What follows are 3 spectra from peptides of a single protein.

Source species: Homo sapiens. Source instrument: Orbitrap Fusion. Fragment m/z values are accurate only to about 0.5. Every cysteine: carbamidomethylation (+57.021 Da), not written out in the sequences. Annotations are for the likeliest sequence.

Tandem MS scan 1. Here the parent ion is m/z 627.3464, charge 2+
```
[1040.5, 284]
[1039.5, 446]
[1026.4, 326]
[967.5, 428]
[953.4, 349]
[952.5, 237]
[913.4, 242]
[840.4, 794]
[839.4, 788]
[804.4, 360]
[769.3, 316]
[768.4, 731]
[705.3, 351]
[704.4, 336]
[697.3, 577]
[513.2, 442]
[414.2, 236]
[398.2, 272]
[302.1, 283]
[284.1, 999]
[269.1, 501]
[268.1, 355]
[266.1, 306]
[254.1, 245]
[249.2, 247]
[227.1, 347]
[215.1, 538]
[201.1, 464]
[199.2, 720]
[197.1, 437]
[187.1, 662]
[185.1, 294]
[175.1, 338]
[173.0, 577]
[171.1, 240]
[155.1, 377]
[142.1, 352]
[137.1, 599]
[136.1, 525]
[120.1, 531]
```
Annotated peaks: 137.1: y(1)-H2O, 155.1: y(1), 187.1: a(2), 197.1: b(2)-H2O, 215.1: b(2), 269.1: y(2), 284.1: b(3)-H2O, 302.1: b(3), 398.2: y(3), 513.2: y(4), 697.3: y(6), 768.4: y(7), 769.3: y(7) iso1, 839.4: y(8), 952.5: y(9), 967.5: b(10)-H2O, 1039.5: y(10), 1040.5: y(10) iso1
Peptide call: LTSLAAALDENK(+8) (99%)

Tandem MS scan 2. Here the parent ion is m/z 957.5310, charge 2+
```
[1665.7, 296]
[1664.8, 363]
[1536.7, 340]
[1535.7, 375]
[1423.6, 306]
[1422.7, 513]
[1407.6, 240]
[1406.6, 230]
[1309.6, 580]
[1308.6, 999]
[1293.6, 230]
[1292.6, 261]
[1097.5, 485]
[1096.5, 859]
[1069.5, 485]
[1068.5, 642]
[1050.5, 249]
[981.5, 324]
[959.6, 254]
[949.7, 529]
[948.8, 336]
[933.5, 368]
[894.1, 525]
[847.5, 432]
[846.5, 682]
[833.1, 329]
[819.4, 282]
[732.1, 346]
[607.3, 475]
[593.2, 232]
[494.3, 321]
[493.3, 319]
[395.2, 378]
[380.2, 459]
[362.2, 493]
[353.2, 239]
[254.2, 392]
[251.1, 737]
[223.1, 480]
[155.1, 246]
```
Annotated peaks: 155.1: y(1), 254.2: y(2), 353.2: y(3), 362.2: b(3)-NH3, 732.1: b(14)++, 833.1: y(16)++, 846.5: y(8), 847.5: y(8) iso1, 933.5: y(9), 948.8: precursor-H2O++, 981.5: b(9), 1050.5: b(10)-H2O, 1068.5: b(10), 1069.5: b(10) iso1, 1096.5: y(10), 1097.5: y(10) iso1, 1292.6: y(12), 1293.6: y(12) iso1, 1406.6: y(14), 1407.6: y(14) iso1, 1535.7: y(15), 1536.7: y(15) iso1, 1664.8: y(16), 1665.7: y(16) iso1
Peptide call: K(+8)LEEGGPVYSPPAEVVVK(+8) (99%)

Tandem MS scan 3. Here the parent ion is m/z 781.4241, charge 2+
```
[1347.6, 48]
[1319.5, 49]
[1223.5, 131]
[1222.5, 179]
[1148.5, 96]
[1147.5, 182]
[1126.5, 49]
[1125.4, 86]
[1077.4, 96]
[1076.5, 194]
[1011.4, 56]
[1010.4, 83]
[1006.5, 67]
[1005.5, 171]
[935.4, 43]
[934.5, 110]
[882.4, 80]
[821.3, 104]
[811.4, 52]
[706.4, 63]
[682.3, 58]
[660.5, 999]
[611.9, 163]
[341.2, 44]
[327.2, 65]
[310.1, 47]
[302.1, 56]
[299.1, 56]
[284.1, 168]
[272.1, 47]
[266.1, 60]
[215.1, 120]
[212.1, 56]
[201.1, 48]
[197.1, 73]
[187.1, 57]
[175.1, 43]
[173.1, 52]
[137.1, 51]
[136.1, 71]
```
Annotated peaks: 187.1: a(2), 197.1: b(2)-H2O, 212.1: y(2), 215.1: b(2), 284.1: b(3)-H2O, 302.1: b(3), 310.1: y(3)-NH3, 327.2: y(3), 706.4: y(6), 821.3: y(7), 934.5: y(8), 935.4: y(8) iso1, 1005.5: y(9), 1006.5: y(9) iso1, 1076.5: y(10), 1077.4: y(10) iso1, 1147.5: y(11), 1148.5: y(11) iso1, 1347.6: y(13)
Peptide call: LTSLAAALDENK(+8)DGK(+8) (99%)

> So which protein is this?
Mitochondrial proton/calcium exchanger protein (LETM1, O95202).

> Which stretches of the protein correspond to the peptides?
KLEEGGPVYSPPAEVVVK (133-150), LTSLAAALDENK (668-679), LTSLAAALDENKDGK (668-682).

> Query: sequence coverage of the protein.
33/739 residues (4%).